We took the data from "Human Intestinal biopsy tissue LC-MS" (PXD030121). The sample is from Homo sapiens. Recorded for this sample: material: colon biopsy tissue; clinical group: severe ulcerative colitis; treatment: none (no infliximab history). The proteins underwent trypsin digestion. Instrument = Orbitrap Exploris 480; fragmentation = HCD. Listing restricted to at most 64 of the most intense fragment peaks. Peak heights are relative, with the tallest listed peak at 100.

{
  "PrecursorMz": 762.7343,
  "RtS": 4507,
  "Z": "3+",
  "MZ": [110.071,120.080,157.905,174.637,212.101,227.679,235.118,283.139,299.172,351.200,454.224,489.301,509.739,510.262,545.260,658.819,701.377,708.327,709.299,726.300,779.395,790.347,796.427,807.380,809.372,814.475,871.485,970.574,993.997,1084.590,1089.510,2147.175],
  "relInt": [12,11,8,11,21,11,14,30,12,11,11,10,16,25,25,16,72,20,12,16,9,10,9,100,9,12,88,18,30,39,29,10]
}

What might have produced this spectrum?
  PHLDNMVPNALNVGLPDLQTK | secure, 99%

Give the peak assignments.
110.071 = immonium H | 212.101 = int PN | 235.118 = b2 | 283.139 = int PNA | 299.172 = int NAL | 351.200 = y6^2+ | 489.301 = y4 | 509.739 = b9^2+ | 510.262 = int PNALN | 545.260 = b10^2+ | 658.819 = b12^2+ | 701.377 = y6 | 708.327 = b6 | 790.347 = b7-NH3 | 807.380 = b7 | 814.475 = y7 | 871.485 = y8 | 970.574 = y9 | 1084.590 = y10 | 1089.510 = b10